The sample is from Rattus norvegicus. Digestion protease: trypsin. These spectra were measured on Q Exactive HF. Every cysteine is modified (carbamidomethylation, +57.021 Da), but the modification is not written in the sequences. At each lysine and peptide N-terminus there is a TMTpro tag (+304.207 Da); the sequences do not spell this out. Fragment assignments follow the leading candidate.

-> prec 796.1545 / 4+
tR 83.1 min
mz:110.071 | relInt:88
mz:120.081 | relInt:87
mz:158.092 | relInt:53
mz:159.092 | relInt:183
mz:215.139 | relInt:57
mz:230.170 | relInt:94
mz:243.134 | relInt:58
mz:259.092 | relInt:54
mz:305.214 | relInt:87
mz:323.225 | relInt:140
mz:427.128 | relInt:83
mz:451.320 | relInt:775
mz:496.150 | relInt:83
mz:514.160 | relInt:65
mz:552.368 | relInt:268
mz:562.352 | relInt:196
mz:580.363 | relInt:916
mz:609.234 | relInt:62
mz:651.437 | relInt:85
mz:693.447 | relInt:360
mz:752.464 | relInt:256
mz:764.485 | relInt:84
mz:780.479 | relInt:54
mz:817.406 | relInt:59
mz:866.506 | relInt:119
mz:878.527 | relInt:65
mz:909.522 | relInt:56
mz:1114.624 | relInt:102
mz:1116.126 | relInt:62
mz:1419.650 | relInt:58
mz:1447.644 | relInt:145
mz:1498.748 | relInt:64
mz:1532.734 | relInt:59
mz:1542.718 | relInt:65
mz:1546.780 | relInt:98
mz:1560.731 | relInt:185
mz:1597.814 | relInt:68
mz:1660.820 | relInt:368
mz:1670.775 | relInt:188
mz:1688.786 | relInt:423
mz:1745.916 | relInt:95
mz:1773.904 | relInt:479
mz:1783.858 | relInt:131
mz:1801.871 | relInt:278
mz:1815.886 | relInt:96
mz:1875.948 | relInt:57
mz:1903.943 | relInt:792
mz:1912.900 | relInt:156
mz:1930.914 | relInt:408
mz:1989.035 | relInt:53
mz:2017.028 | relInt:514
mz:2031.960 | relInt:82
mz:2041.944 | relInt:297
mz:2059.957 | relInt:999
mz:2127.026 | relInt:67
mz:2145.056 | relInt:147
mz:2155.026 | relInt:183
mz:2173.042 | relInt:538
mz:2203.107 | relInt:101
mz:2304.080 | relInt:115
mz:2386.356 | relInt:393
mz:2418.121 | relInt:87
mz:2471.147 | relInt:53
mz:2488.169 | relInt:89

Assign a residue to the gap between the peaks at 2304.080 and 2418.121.
Peak-to-peak difference 114.041; matches asparagine (N), residue mass 114.043.

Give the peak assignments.
110.071 is imm(H), 215.139 is internal IE-CO, 243.134 is internal IE, 259.092 is internal EE, 305.214 is tag ion, 451.320 is y1, 562.352 is y2-H2O, 580.363 is y2, 693.447 is y3, 764.485 is y4, 878.527 is y5, 1419.650 is a10, 1447.644 is b10, 1532.734 is a11, 1542.718 is b11-H2O, 1560.731 is b11, 1670.775 is b12-H2O, 1688.786 is b12, 1783.858 is b13-H2O, 1801.871 is b13, 1912.900 is b14-H2O, 1930.914 is b14, 2031.960 is a15, 2041.944 is b15-H2O, 2059.957 is b15, 2145.056 is a16, 2155.026 is b16-H2O, 2173.042 is b16, 2304.080 is b17, 2418.121 is b18, 2471.147 is b19-H2O

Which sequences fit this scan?
EDSMVDNSQHLQIEELMNALEK
Conf.: confident, 99%